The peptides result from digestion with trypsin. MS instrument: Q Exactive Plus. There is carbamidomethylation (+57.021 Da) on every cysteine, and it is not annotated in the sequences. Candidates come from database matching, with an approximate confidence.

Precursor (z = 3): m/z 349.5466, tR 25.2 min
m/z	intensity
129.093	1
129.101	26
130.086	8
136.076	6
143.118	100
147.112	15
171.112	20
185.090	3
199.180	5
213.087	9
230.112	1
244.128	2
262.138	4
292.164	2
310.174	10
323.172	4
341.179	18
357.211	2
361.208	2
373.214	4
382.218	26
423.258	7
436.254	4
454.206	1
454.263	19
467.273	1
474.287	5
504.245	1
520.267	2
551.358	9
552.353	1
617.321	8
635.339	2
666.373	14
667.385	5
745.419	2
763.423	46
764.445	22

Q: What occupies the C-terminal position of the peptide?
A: K (lysine).

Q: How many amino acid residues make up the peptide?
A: 9 amino acid residues.

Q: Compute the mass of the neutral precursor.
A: 1045.618 Da, where the mass equals 3 times (m/z − 1.00728).

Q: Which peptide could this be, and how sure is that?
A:
1. IGLPDKIYK 0.99

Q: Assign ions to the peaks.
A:
129.101	y1-H2O
130.086	y1-NH3
136.076	Imm-Y
143.118	a2
147.112	y1
171.112	b2
185.090	int PD-CO
213.087	int PD
244.128	int DK
292.164	y2-H2O
310.174	y2
341.179	int PDK
357.211	int DKI
373.214	y6-H2O(2+)
382.218	y6(2+)
423.258	y3
454.263	int LPDK
467.273	y8(2+)
551.358	y4
666.373	y5
745.419	y6-H2O
763.423	y6

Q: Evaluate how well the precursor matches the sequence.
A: The error is +0.8 ppm relative to the theoretical m/z of 349.5463.